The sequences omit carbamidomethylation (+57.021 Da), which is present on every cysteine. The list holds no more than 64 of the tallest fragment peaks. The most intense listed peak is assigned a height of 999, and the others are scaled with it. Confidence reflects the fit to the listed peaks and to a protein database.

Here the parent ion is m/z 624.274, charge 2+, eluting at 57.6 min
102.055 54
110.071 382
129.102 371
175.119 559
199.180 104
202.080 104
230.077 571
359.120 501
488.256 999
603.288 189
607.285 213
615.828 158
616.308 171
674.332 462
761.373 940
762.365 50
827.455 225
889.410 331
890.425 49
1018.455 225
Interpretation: NDEQSWAQNR
Confidence in the match: 99%
Runners-up: none in contention
PTMs: none
Bond coverage: 6 of 9
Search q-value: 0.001
Taxon: Pseudomonas putida
Neutral mass: 1246.533 Da
Specificity: one end was not made by the enzyme
Stretches of unproven order: N1-D2, A7-N9
Fragment assignments:
102.055  imm. E
175.119  y1
202.080  a2
230.077  b2
359.120  b3
488.256  y4
674.332  y5
761.373  y6
889.410  y7
1018.455  y8

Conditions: Sample from Pseudomonas putida KT2440. The sample: strain: PaW85 (KT2440 isogenic); material: whole cells; genotype: truA deletion; medium: M9 glucose + casamino acids; time: mid-log phase. The digest was prepared with trypsin. The experiment used LTQ Orbitrap XL as its mass spectrometer.